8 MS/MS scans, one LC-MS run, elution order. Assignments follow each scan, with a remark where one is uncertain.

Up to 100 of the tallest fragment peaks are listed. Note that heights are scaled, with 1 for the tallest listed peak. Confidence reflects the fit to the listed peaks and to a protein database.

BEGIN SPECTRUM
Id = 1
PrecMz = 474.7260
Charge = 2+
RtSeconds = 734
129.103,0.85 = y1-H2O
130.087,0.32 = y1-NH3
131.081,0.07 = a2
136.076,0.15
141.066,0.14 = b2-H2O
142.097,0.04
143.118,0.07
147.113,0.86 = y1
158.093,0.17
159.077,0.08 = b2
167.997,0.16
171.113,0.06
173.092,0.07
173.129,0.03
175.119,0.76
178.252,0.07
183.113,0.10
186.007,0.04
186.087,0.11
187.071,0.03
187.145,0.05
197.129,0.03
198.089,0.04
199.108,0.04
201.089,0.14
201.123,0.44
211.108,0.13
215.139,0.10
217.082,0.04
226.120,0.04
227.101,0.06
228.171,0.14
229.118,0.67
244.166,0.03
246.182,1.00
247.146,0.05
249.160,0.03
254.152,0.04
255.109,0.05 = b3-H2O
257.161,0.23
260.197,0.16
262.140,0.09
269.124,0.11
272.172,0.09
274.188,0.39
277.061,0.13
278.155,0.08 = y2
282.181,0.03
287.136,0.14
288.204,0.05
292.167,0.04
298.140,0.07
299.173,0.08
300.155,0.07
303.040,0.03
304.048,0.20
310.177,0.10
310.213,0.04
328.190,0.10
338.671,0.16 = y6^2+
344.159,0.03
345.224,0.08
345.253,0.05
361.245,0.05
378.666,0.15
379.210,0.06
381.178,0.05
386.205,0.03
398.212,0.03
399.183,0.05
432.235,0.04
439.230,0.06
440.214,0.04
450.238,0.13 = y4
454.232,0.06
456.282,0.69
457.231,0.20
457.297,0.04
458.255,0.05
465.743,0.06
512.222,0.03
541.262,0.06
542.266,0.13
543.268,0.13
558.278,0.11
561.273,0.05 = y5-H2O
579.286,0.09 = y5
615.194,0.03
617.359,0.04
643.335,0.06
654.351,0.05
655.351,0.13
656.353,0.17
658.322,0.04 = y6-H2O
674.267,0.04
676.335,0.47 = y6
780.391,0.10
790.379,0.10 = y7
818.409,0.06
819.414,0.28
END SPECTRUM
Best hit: GTNPEATMK
Confidence: high, 90%

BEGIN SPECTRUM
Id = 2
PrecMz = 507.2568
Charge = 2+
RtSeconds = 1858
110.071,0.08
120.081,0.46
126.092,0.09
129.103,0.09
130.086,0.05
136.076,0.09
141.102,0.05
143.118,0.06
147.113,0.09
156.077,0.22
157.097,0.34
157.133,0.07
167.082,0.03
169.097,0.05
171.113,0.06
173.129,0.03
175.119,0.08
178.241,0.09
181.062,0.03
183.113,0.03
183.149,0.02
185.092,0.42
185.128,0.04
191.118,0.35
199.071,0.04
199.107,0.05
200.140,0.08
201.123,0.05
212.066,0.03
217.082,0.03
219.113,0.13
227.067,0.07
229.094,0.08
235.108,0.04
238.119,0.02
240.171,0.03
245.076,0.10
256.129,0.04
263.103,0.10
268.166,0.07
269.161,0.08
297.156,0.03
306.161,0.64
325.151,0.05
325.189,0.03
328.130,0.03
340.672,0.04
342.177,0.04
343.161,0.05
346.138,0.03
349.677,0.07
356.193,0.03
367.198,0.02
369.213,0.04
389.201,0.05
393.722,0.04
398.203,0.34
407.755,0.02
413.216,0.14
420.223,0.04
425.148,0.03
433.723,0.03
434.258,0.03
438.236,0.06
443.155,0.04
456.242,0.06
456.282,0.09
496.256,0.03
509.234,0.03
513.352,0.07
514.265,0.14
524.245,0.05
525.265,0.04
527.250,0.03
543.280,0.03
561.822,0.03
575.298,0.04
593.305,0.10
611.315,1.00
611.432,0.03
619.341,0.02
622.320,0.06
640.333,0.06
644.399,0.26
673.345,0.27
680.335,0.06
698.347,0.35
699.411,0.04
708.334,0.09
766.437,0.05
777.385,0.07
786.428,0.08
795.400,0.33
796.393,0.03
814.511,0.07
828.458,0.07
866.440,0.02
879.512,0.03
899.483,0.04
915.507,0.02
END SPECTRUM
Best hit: no peptide assigned

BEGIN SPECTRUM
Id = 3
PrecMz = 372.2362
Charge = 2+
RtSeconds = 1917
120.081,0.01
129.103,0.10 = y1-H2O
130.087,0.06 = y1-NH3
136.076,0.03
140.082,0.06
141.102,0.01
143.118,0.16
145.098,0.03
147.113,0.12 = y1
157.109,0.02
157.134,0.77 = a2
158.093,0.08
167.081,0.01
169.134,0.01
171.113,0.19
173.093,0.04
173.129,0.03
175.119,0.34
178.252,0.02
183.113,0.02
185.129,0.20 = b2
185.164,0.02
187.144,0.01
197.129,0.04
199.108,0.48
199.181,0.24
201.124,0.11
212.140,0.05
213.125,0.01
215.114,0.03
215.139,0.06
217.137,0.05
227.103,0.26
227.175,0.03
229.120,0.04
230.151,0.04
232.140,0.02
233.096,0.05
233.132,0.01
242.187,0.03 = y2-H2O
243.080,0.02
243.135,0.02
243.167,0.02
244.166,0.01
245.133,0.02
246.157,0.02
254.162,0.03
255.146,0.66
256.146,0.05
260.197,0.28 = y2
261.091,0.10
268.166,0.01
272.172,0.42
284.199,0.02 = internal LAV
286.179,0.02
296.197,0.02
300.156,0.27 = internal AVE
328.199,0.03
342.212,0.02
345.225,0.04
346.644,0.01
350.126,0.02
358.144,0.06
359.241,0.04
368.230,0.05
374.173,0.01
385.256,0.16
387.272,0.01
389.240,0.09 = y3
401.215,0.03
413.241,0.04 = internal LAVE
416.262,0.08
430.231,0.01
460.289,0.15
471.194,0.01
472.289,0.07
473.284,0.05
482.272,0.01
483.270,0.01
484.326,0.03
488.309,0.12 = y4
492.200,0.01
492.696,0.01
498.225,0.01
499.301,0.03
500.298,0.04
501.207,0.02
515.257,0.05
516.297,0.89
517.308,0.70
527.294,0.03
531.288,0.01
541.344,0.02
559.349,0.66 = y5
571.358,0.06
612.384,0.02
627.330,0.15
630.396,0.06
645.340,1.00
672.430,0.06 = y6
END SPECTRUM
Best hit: ALAVELK
Confidence: high, 95%

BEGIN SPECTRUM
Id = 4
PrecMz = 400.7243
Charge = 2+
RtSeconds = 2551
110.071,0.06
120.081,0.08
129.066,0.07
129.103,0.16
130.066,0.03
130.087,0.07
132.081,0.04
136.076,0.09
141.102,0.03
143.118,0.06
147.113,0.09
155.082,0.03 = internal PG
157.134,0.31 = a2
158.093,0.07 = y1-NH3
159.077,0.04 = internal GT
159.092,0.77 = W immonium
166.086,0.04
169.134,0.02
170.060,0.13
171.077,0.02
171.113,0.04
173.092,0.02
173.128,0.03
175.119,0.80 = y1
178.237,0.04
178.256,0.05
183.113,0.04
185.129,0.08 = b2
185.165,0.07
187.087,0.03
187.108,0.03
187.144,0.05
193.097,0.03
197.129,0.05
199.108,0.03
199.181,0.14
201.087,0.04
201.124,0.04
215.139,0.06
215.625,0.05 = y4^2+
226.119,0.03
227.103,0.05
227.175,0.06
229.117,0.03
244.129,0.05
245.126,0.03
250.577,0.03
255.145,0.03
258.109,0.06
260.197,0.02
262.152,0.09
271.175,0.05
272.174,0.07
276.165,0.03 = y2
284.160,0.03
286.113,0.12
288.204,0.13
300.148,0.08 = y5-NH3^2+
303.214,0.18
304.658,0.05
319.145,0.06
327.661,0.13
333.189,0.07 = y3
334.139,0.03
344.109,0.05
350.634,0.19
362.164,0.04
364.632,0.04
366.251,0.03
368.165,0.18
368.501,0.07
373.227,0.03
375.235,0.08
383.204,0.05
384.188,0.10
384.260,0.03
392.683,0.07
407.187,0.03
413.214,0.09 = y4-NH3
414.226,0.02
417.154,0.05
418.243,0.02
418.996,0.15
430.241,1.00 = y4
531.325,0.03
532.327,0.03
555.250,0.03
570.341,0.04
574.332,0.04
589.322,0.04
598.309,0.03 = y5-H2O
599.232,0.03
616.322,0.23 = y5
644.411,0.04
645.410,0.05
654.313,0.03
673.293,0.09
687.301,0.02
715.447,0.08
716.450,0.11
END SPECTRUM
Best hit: ALWPGTR
Confidence: moderate, 75%
Probably co-isolated: IGAEIAIIDKR [z=3] - b2 = 171.113, y2 = 303.214, y3 = 418.243, y4 = 531.325, y5 = 644.411, y6 = 715.447

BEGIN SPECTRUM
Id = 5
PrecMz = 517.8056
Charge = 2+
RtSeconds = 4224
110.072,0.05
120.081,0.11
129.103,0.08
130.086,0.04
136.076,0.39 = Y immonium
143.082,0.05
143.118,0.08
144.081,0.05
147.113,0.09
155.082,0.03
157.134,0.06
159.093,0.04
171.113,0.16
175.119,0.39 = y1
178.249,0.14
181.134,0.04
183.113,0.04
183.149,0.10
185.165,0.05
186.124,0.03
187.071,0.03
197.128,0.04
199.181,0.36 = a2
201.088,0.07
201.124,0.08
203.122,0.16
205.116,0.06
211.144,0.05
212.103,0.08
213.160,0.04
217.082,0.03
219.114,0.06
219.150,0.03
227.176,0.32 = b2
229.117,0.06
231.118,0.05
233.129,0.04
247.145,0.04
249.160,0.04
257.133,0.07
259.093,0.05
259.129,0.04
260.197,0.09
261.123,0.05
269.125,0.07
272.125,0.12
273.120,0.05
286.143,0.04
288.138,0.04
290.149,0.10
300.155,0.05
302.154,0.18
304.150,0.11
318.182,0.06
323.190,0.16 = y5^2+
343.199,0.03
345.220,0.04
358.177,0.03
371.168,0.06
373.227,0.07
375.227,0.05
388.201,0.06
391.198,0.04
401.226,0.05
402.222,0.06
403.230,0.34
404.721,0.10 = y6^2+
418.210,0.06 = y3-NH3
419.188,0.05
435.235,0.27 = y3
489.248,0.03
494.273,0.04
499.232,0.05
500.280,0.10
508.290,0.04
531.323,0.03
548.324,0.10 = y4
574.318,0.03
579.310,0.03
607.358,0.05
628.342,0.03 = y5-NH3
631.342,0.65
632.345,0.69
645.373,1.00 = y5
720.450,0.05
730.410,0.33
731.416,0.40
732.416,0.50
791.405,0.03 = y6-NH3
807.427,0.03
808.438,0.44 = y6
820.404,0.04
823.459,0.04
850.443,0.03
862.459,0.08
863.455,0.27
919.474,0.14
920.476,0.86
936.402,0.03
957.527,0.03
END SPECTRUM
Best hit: LLYPLPYR
Confidence: moderate, 75%
Probably co-isolated: LGMVIDLDR [z=2] - b2 = 171.113, y2 = 290.149, b3 = 302.154, b4 = 401.226, y3 = 403.230, y5 = 631.342, y6 = 730.410

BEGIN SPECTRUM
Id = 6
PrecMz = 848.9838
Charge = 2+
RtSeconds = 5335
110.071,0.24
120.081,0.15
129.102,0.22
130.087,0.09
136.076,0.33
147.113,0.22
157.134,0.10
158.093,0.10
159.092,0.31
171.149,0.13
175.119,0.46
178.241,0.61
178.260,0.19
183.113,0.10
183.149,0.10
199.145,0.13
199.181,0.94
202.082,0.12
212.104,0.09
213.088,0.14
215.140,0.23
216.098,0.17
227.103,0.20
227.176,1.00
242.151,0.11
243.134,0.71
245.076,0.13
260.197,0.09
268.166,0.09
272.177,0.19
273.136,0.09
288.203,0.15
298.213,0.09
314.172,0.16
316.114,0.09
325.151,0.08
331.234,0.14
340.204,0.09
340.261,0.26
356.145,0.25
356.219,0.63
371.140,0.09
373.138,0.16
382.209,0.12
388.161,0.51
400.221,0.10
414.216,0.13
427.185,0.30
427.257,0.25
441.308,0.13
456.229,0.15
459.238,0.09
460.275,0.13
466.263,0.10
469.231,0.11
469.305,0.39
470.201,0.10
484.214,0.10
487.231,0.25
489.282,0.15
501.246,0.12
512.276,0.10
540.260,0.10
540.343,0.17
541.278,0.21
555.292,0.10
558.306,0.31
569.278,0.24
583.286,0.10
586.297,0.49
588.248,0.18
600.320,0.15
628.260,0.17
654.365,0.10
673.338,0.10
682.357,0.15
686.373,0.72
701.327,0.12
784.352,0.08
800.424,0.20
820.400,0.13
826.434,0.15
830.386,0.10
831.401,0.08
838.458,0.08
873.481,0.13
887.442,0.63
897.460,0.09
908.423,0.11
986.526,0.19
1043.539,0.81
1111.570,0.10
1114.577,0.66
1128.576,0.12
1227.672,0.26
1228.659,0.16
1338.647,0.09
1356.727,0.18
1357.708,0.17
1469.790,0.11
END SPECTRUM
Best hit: not identified
Some peaks fit a peptide that may have been co-isolated: LIIELAGVSNPEEAIK [z=2] - y1 = 147.113, b2 = 227.176, y2 = 260.197, y3 = 331.234, b3 = 340.261, y4 = 460.275, b4 = 469.305, y6 = 686.373, y8 = 887.442, y10 = 1043.539, y11 = 1114.577, y14 = 1469.790

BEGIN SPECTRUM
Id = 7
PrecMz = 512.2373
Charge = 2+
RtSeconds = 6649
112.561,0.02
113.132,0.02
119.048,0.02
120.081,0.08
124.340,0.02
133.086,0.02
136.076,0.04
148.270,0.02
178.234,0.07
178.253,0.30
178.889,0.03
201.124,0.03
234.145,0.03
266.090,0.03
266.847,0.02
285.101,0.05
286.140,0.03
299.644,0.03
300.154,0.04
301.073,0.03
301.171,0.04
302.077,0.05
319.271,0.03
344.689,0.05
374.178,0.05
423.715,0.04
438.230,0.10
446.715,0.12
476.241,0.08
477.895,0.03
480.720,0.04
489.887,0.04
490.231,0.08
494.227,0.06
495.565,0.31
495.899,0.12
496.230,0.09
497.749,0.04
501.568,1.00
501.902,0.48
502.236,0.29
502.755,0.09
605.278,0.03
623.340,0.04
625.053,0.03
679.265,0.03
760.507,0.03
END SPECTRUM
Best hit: unidentified

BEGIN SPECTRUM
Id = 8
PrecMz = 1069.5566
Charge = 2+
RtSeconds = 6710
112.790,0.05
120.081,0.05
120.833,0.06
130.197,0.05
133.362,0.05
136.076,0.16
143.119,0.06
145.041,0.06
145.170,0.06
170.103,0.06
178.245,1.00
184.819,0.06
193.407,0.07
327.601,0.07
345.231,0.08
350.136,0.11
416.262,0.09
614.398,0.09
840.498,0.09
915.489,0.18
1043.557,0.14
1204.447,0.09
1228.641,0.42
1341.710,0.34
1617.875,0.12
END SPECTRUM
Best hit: unidentified

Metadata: In terms of species, the sample is from Moorella thermoacetica ATCC 39073. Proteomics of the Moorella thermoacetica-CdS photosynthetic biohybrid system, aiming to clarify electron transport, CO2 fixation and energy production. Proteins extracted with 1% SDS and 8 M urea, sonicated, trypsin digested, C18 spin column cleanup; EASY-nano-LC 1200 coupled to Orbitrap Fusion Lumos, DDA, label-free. Recorded for this sample: strain: ATCC 39073. The proteins were cleaved with trypsin. Instrument: Orbitrap Fusion Lumos (fragmentation by HCD).